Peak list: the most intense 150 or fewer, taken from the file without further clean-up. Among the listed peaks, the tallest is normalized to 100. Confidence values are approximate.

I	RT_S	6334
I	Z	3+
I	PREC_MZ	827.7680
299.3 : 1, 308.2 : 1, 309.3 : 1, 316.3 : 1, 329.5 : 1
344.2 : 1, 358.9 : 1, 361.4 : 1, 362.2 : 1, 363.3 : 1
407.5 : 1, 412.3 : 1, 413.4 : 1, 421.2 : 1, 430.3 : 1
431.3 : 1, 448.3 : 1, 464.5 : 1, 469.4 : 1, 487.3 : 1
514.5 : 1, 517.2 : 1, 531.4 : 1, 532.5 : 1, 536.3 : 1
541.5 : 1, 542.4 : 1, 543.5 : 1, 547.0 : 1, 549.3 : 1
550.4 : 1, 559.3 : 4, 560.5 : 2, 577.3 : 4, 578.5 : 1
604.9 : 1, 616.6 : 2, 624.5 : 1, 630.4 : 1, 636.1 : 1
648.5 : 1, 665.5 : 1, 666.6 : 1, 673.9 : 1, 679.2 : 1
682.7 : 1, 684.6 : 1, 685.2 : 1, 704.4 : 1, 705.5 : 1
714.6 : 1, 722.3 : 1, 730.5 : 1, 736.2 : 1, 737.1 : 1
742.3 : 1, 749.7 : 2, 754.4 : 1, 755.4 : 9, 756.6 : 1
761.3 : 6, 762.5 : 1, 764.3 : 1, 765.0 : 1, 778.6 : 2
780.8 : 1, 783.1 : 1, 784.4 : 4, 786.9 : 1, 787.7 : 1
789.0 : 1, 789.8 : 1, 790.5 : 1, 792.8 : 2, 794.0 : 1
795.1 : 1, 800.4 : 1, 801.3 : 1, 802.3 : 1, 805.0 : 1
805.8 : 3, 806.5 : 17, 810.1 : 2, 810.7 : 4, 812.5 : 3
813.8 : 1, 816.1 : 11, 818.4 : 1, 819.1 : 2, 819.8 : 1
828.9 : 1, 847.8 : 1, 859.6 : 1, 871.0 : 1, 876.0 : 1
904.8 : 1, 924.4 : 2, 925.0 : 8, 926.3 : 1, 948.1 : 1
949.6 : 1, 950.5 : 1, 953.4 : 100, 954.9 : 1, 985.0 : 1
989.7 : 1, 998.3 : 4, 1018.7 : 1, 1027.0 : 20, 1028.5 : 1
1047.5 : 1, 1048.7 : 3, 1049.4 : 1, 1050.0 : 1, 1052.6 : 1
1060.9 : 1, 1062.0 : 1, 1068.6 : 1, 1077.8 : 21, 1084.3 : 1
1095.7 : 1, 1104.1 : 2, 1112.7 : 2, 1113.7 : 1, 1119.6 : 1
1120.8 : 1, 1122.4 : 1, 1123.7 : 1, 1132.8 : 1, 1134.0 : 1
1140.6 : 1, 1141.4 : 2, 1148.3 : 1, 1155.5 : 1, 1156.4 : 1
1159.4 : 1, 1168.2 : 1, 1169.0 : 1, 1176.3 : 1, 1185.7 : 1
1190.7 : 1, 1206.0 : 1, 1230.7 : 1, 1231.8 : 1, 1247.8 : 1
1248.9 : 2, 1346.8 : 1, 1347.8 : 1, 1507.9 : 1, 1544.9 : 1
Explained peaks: y5 = 577.3, y7 +LA = 761.3, y18^2 = 998.3, y19^2 +T = 1048.7, y20^2 +Q = 1112.7, b17^2 = 953.4, y5-18 = 559.3, y15-18^2 = 810.1, y5-18 M+1 = 560.5, y7 M+1 = 762.5
Match: (+57.02)-LSQTFPNADFAEITKLATDLTK
Posterior probability: 25%
Lower-ranked matches: LSQTFPNADFAEITKLATD(+57.02)LTK - 5%
Positional isomers that this scan does not fully resolve.
Precursor neutral mass: 2480.282 Da

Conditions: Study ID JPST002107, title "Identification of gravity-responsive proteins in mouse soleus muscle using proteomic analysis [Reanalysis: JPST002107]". The sample was sourced from Mus musculus. Proteins were cut into peptides with trypsin. The fragmentation method was CID, and the measurements were made on LTQ Orbitrap Elite. Low-resolution MS/MS; allow 0.5 m/z on fragment masses.